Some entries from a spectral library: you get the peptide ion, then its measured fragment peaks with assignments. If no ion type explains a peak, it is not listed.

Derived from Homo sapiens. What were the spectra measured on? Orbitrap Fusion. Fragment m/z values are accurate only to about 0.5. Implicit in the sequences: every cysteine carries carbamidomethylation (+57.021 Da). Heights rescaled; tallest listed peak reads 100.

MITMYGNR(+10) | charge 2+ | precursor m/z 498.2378
136.1 23 = imm Y
167.1 6 = y1-H2O
185.1 18 = y1
217.1 100 = a2
245.1 14 = b2
346.1 6 = b3
356.1 8 = y3
501.2 9 = y4-H2O
519.3 26 = y4
650.3 20 = y5
651.3 6 = y5 13C
733.3 6 = y6-H2O
751.3 81 = y6
752.3 25 = y6 13C
864.4 11 = y7
Conf.: confident, 99%

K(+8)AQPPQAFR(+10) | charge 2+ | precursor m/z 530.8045
120.1 5 = imm F
185.1 11 = y1
190.2 8 = b2-H2O
208.1 9 = b2
314.7 12 = y5^2+
318.2 20 = b3-H2O
336.2 12 = b3
363.3 14 = y6^2+
403.4 8 = y3
628.4 19 = y5
629.4 9 = y5 13C
707.4 10 = y6-H2O
725.4 100 = y6
726.4 33 = y6 13C
836.4 11 = y7-NH3
837.4 4 = y7-NH3 13C
853.5 11 = y7
924.5 27 = y8
925.5 15 = y8 13C
Conf.: confident, 99%

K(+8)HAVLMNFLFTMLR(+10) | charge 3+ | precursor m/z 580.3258
185.1 22 = y1
246.1 6 = a2
274.2 7 = b2
280.2 8 = y2-H2O
298.2 7 = y2
401.7 8 = b7^2+
429.3 12 = y3
475.5 8 = b8^2+
530.3 47 = y4
531.4 7 = y4 13C
557.3 7 = b5
659.4 12 = y5-H2O
677.4 100 = y5
678.4 30 = y5 13C
688.4 8 = b6
790.5 34 = y6
791.4 13 = y6 13C
802.4 16 = b7
803.4 8 = b7 13C
937.5 8 = y7
949.6 15 = b8
950.5 10 = b8 13C
Conf.: confident, 99%

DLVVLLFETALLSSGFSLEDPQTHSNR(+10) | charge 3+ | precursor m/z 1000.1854
185.1 19 = y1
201.1 33 = a2
229.1 50 = b2
328.2 69 = b3
386.2 15 = y3
427.3 42 = b4
428.2 17 = b4 13C
523.3 14 = y4
540.4 23 = b5
624.3 14 = y5
849.4 100 = y7
850.3 38 = y7 13C
949.6 12 = y17^2+
964.5 23 = y8
1035.8 18 = y19^2+
1093.5 12 = y9
1173.7 27 = y21^2+
1206.4 13 = y10
1276.6 18 = y11-NH3
1286.6 13 = y23^2+
1293.6 22 = y11
1497.7 24 = y13
1584.7 13 = y14
1671.7 21 = y15
1672.6 22 = y15 13C
Conf.: confident, 99%

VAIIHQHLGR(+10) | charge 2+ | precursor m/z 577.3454
110.0 82 = imm H
171.1 31 = b2
185.1 63 = y1
284.2 33 = b3
379.3 66 = b4-H2O or y6^2+
435.6 21 = y7^2+
492.3 52 = y4
528.1 26 = y9^2+
620.5 65 = y5
621.4 30 = y5 13C
757.4 100 = y6
758.4 37 = y6 13C
870.4 33 = y7
952.4 20 = b9-NH3
983.5 19 = y8
Conf.: confident, 99%